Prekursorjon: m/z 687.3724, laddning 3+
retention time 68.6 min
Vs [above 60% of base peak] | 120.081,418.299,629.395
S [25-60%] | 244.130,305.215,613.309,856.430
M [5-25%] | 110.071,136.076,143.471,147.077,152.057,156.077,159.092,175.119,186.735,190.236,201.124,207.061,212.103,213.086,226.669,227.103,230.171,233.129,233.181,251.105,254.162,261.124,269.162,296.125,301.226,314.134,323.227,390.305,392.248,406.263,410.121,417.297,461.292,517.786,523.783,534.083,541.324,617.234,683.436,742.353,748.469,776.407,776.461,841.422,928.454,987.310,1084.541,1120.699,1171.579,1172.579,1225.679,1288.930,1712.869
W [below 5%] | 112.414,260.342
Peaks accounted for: immonium F = 120.081, b1 = 418.299, b3 = 629.395, int(PRPFD) = 613.309, y7 = 856.430, y2 = 244.130, intact tag = 305.215, y1 = 147.077, a1 = 390.305, int(PN) = 212.103, b4 = 776.461, y2-NH3 = 227.103, y10 iso1 = 1172.579, int(PR) = 254.162, y9 = 1084.541, y10 = 1171.579, int(LS) = 201.124, a4 = 748.469, int(DP) = 213.086, y6-NH3 = 742.353
First choice: [+304.2071]-LPNFLSVEPRPFDPQ [firm, 99%]
Modifications: a TMTpro tag on the N-terminus; Elemental formula: C90[13C]7H147N21[15N]2O26; Theoretical neutral mass: 2059.1063 Da; Mass error: -5.3 ppm; Bond coverage: 8 of 14; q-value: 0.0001; Protein match: RNA polymerase-associated protein LEO1 (LEO1, Q8WVC0); Protein's organism: Homo sapiens; Precursor neutral mass: 2059.095 Da; Specificity: one end was not made by the enzyme

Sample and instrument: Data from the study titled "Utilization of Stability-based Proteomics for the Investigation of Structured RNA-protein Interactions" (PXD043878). The biological material was derived from Homo sapiens. Experimental condition: strain: LNCaP; material: nuclear lysate. The digestion used trypsin. Data were collected with HCD fragmentation on Orbitrap Exploris 480.